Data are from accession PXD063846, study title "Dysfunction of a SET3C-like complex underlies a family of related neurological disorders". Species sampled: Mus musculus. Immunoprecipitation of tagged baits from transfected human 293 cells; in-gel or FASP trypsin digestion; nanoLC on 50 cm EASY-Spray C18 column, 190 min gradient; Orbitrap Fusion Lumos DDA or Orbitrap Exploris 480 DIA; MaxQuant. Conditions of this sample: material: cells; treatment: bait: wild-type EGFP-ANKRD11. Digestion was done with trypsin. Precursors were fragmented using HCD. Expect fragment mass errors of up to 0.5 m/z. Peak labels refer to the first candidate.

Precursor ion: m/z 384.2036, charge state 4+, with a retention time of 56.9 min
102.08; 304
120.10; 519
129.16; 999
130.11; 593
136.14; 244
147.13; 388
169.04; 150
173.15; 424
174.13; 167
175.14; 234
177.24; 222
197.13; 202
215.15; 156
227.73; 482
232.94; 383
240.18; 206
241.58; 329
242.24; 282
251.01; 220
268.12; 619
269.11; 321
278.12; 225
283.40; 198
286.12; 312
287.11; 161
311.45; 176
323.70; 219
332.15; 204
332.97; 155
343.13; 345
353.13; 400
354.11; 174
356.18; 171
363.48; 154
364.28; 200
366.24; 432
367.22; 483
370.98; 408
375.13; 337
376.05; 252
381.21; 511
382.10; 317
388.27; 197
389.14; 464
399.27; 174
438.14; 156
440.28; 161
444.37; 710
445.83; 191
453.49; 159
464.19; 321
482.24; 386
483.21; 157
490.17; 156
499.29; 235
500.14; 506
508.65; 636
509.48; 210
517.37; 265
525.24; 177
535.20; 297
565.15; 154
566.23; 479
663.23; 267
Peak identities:
m/z 102.08: a1
m/z 147.13: y1
m/z 278.12: y2
m/z 286.12: b2
m/z 399.27: b3
m/z 453.49: y7 2+
m/z 500.14: b4 or b8 2+
m/z 535.20: y4
m/z 565.15: b9 2+
m/z 663.23: y5
Call: ERLTEELKEQMK
Estimated probability: 99%
Lower-ranked matches: none close
Mass error: -1.0 ppm
Protein match: Structural maintenance of chromosomes protein 1A (Smc1a, Q9CU62)
Species: Mus musculus
Measured neutral mass: 1532.785 Da
Stretches of unproven order: E1-R2, T4-E5, E6-L7